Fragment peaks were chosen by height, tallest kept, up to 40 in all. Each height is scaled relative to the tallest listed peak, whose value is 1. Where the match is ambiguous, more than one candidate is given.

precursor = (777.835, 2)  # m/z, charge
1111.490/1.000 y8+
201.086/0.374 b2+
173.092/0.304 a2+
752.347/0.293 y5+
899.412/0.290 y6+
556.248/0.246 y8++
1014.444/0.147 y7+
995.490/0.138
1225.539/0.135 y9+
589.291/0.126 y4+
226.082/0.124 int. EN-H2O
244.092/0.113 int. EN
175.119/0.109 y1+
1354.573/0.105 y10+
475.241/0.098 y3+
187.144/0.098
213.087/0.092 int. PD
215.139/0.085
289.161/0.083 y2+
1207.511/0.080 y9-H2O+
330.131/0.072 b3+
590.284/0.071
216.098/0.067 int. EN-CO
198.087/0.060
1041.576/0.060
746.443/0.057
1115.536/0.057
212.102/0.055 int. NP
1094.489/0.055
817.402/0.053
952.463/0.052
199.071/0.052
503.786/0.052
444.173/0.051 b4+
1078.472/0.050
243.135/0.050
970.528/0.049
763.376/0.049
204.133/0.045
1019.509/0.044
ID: AEENPDFYNWNR
ID confidence: 0.99
Elemental formula: C69H91N19O23 | Theoretical neutral mass: 1553.6535 Da | Matched intensity: 77% | Bonds covered: 10 of 11

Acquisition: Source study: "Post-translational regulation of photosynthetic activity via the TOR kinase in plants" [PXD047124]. The biological material was derived from Nicotiana benthamiana. Sample conditions: material: leaf. The sample was digested using trypsin. The instrument in this experiment was Q Exactive; ions were fragmented by HCD.